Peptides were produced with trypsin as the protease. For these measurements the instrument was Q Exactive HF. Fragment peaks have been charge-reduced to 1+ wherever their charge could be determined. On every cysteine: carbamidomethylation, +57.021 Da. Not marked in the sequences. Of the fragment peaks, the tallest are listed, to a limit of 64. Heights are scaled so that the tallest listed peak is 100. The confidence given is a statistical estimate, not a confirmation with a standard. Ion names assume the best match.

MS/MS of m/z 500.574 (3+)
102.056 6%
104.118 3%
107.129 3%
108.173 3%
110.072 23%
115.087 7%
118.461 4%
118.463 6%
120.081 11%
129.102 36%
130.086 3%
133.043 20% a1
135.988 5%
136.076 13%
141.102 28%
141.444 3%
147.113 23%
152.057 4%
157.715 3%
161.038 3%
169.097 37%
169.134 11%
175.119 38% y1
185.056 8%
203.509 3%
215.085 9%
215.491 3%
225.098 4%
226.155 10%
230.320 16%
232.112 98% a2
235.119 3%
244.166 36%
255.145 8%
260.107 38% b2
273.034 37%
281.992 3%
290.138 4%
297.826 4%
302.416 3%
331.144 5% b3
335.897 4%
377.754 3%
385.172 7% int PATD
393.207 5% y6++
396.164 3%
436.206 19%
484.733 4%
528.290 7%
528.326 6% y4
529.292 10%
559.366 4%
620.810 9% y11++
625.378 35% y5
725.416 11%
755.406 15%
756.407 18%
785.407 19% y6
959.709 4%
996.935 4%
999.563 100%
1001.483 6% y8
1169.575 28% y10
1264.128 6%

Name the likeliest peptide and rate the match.
CVAPATDCPPQKR
Reliability: firm, 99%